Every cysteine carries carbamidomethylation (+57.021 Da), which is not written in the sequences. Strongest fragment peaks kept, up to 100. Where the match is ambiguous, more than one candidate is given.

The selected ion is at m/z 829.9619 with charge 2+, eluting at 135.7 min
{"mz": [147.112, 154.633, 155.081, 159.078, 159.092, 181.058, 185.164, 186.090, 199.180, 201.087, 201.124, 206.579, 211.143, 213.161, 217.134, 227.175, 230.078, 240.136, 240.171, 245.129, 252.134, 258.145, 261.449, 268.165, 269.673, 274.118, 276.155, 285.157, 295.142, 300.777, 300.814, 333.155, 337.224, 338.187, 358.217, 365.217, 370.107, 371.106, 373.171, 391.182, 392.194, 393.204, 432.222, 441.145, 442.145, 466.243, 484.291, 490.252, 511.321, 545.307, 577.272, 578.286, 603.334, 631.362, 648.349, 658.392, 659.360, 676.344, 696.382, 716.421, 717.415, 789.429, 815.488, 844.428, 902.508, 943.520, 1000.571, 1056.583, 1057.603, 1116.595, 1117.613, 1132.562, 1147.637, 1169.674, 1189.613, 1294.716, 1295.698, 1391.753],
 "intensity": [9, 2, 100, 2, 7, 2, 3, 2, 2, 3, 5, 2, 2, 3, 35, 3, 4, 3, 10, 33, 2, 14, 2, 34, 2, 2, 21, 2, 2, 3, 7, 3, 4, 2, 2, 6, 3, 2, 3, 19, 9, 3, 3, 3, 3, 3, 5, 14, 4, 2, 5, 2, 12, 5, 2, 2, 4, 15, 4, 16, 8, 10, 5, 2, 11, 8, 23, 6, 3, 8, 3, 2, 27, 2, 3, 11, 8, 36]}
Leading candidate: PGLPFFGQVLLVDEK
Chance of being right: 0.99
Modifications: none
Mass error: +0.8 ppm
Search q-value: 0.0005
Order not shown by the fragments: P1-G2, G7-Q8
Fragment ions:
| m/z | ion |
|---|---|
| 147.11 | y_1 |
| 155.08 | b_2 |
| 185.16 | internal VL-28 |
| 199.18 | internal LL-28 |
| 211.14 | internal LP |
| 213.16 | internal VL |
| 217.13 | internal PF-28 |
| 227.18 | internal LL |
| 240.17 | a_3 |
| 245.13 | internal PF |
| 258.15 | y_2-18 |
| 268.17 | b_3 |
| 276.16 | y_2 |
| 285.16 | internal GQV |
| 295.14 | internal FF |
| 333.16 | internal FGQ |
| 337.22 | a_4 |
| 365.22 | b_4 |
| 373.17 | y_3-18 |
| 391.18 | y_3 |
| 392.19 | internal PFF |
| 432.22 | internal FGQV |
| 490.25 | y_4 |
| 577.27 | internal PFFGQ |
| 603.33 | y_5 |
| 631.36 | a_6 |
| 659.36 | b_6 |
| 676.34 | internal PFFGQV |
| 696.38 | y_12^2 |
| 716.42 | y_6 |
| 815.49 | y_7 |
| 844.43 | b_8 |
| 1000.57 | y_9 |
| 1056.58 | b_10 |
| 1147.64 | y_10 |
| 1169.67 | b_11 |
| 1294.72 | y_11 |
| 1391.75 | y_12 |

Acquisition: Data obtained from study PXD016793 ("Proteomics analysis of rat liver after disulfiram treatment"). Organism: Rattus norvegicus. The sample: strain: Sprague-Dawley; material: liver; treatment: disulfiram; dose: 100 mg/kg body weight; medium: standard diet; time: 12 weeks. The digestion used trypsin. Acquisition details: instrument Q Exactive, fragmentation HCD.